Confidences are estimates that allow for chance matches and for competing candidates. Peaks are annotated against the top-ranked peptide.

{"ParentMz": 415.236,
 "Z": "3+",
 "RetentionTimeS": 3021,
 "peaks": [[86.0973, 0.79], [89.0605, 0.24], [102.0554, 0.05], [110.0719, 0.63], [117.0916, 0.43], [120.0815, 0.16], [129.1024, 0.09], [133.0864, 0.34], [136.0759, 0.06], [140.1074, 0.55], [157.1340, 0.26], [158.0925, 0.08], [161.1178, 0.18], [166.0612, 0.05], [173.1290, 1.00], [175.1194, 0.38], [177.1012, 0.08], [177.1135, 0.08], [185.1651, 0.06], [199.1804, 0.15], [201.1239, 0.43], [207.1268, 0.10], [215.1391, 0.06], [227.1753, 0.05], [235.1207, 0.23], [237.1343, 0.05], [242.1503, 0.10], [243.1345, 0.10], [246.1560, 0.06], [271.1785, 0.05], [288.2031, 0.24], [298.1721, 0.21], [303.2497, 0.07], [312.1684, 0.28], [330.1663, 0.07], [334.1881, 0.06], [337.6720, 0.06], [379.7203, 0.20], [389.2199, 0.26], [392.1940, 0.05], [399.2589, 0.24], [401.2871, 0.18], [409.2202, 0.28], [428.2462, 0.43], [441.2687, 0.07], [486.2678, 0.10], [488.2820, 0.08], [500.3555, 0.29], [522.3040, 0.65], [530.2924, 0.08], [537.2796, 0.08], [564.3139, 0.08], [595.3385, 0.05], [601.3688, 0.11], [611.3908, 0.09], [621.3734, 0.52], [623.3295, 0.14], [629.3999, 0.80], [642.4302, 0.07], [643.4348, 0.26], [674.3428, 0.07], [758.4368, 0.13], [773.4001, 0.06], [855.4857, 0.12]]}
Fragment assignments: y1 +R at 175.1194; y2 +A at 246.1560; y3 +Y at 409.2202; y4 +I at 522.3040; y5 +V at 621.3734; y6 +H at 758.4368; y6 2+ at 379.7203; y7 +P at 855.4857; y7 2+ at 428.2462; y9 2+ +GF at 530.2924; b2 +K[+56.0262]G at 242.1503; b3 +F at 389.2199; b4 +P at 486.2678; b5 +H at 623.3295; b5 2+ at 312.1684; y1-NH3 at 158.0925; y3-NH3 at 392.1940; a1 at 157.1340; a5 at 595.3385; internal PH at 235.1207; internal HV at 237.1343; internal PHV at 334.1881; imm. L/I at 86.0973; imm. H at 110.0719; imm. F at 120.0815; imm. Y at 136.0759
Match: K[+56.0262]GFPHVIYAR 65% or [+56.0262]-KGFPHVIYAR 20%
Protein match: Mothers against decapentaplegic homolog 4 (SMAD4, Q13485) | Protein's organism: Homo sapiens | Observed mass: 1242.686 Da

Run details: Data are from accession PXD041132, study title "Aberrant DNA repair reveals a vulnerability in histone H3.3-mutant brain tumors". The sample material stems from Homo sapiens. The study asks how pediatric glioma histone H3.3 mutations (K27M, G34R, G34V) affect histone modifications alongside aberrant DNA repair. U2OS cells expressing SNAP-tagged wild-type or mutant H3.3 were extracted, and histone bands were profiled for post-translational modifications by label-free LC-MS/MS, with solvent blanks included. Sample conditions: strain: U2OS; material: cells (histone gel bands from total extract). Digest: trypsin. Fragment spectra were generated by HCD and measured on Q Exactive HF.